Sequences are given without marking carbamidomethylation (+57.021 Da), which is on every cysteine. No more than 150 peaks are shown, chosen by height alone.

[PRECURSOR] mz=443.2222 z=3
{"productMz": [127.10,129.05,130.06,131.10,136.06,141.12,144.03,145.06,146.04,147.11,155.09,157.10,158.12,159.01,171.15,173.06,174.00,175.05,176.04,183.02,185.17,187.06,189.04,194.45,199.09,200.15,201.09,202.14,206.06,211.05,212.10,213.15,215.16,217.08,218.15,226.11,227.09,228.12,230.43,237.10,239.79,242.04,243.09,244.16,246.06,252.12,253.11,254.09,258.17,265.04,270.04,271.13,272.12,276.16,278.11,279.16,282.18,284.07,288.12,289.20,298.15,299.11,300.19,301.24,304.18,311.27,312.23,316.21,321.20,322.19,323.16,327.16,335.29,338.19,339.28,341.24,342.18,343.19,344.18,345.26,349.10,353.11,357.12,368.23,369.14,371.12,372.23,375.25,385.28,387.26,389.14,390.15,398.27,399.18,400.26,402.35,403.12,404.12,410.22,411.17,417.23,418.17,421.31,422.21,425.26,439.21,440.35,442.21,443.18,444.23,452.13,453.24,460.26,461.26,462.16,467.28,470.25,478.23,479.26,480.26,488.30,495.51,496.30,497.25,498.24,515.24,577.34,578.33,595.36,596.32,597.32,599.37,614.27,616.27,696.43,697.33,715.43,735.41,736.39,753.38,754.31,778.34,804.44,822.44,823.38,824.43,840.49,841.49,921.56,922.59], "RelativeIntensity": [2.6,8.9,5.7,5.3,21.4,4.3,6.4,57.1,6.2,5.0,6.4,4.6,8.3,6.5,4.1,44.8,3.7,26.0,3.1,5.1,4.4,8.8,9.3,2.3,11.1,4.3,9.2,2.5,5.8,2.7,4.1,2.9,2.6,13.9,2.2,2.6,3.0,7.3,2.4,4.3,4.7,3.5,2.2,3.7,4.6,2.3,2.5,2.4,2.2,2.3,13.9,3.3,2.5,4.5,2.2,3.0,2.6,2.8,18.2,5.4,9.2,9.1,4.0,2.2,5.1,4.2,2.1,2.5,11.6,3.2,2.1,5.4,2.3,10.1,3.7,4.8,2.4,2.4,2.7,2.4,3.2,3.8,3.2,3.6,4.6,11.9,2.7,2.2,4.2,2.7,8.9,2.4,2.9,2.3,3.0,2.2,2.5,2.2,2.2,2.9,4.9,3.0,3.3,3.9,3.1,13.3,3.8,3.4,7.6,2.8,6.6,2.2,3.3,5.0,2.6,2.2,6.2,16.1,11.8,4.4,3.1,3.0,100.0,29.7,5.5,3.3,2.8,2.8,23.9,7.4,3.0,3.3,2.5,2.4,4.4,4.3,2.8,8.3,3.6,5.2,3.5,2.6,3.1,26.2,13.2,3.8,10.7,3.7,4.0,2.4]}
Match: TADTVSGTVGTYR
How sure: confident
Chemical formula: C55H90N16O22 | Calculated mass: 1326.6416 Da | Mass error: +2.4 ppm | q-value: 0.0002 | Observed mass: 1326.645 Da
Fragment matches:
m/z 136.06: immonium Y
m/z 145.06: a_2
m/z 158.12: y_1-NH3
m/z 173.06: b_2
m/z 175.05: y_1
m/z 270.04: b_3-H2O
m/z 288.12: b_3
m/z 298.15: y_5(2+)
m/z 321.20: y_2-NH3
m/z 338.19: y_2
m/z 371.12: b_4-H2O
m/z 372.23: b_4-H2O+i
m/z 389.14: b_4
m/z 390.15: b_4+i
m/z 439.21: y_3
m/z 440.35: y_3+i
m/z 478.23: y_4-H2O
m/z 488.30: b_5
m/z 496.30: y_4
m/z 497.25: y_4+i
m/z 595.36: y_5
m/z 596.32: y_5+i
m/z 696.43: y_6
m/z 735.41: y_7-H2O
m/z 753.38: y_7
m/z 822.44: y_8-H2O
m/z 823.38: y_8-H2O+i
m/z 840.49: y_8
m/z 841.49: y_8+i

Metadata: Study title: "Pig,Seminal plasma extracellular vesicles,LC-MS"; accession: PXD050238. The sample comes from Sus scrofa domesticus. Sample details: strain: Yorkshire; material: seminal plasma extracellular vesicles; extract: ultracentrifugation-isolated vesicles, urea lysis, FASP trypsin digest. Cleavage enzyme: trypsin. How were the spectra acquired? On Orbitrap Fusion, using HCD. MS2 resolution: low (0.5 m/z tolerance).